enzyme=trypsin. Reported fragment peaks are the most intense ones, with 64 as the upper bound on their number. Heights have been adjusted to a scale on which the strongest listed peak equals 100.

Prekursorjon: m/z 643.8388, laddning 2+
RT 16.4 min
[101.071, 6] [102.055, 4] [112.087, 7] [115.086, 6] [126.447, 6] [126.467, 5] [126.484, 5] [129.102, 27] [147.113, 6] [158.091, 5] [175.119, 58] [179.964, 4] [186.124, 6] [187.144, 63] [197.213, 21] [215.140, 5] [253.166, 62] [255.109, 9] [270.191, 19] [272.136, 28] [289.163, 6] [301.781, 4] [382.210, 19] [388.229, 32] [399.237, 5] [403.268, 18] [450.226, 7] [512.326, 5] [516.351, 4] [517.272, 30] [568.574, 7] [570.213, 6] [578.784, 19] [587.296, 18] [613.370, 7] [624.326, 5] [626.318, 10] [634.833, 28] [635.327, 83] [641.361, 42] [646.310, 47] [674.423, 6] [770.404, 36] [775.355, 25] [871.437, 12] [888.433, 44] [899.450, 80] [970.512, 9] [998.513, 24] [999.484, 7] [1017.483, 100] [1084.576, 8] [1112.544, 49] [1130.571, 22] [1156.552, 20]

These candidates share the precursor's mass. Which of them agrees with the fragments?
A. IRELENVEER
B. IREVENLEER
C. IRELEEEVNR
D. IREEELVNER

C

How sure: near certain, 99%
Fragment annotation: 175.12 y(1) +R, 289.16 y(2) +N, 388.23 y(3) +V, 517.27 y(4) +E, 646.31 y(5) +E, 775.36 y(6) +E, 888.43 y(7) +L, 1017.48 y(8) +E, 587.30 y(9)^2 +R, 270.19 b(2) +IR, 399.24 b(3) +E, 512.33 b(4) +L, 641.36 b(5) +E, 770.40 b(6) +E, 899.45 b(7) +E, 450.23 b(7)^2, 998.51 b(8) +V, 1112.54 b(9) +N, 158.09 y(1)-NH3, 272.14 y(2)-NH3, 999.48 y(8)-H2O, 1156.55 y(9)-NH3, 578.78 y(9)-NH3^2, 253.17 b(2)-NH3, 382.21 b(3)-NH3, 624.33 b(5)-NH3, 613.37 a(5), 970.51 a(8), 634.83 p-H2O^2, 635.33 p-NH3^2, 102.06 immonium E, 112.09 immonium R-NH3